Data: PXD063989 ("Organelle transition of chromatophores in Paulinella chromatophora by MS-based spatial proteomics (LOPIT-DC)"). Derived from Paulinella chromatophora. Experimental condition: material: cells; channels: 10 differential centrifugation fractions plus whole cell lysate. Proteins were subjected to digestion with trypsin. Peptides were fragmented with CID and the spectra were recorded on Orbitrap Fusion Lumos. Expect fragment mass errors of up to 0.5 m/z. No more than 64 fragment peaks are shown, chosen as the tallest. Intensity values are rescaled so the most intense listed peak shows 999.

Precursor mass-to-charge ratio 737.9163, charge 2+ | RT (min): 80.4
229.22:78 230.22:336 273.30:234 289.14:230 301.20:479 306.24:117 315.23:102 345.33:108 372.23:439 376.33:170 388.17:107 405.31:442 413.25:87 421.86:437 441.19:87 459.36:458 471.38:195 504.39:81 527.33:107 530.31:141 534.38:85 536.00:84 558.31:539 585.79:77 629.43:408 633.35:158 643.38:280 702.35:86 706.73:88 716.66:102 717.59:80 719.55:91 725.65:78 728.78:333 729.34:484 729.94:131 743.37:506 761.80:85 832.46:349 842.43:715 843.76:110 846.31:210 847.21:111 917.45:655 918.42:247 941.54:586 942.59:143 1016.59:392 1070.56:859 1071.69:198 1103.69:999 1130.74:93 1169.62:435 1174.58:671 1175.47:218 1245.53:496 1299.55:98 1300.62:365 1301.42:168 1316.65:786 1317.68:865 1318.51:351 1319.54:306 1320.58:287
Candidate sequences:
#1 (tmt)-AASVANVVEVMR [high]
PTMs: a TMT 6/10/11-plex tag on the N-terminus | Matched intensity: 61% | Backbone bonds with an ion: 11 of 11 | Precursor neutral mass: 1473.818 Da | Order taken from the database: none
Ions assigned:
m/z 306.24: y2+
m/z 405.31: y3+
m/z 534.38: y4+
m/z 633.35: y5+
m/z 846.31: y7+
m/z 917.45: y8+
m/z 1016.59: y9+
m/z 1103.69: y10+
m/z 1174.58: y11+
m/z 301.20: b1+
m/z 372.23: b2+
m/z 558.31: b4+
m/z 629.43: b5+
m/z 743.37: b6+
m/z 842.43: b7+
m/z 941.54: b8+
m/z 1070.56: b9+
m/z 1169.62: b10+
m/z 1300.62: b11+
m/z 289.14: y2-NH3+
m/z 388.17: y3-NH3+
m/z 441.19: b3-H2O+
m/z 273.30: a1+
m/z 530.31: a4+
m/z 459.36: y8++ or b3+
m/z 728.78: p-H2O++
m/z 847.21: y7+ iso1
m/z 918.42: y8+ iso1
m/z 942.59: b8+ iso1
m/z 1071.69: b9+ iso1
m/z 1175.47: y11+ iso1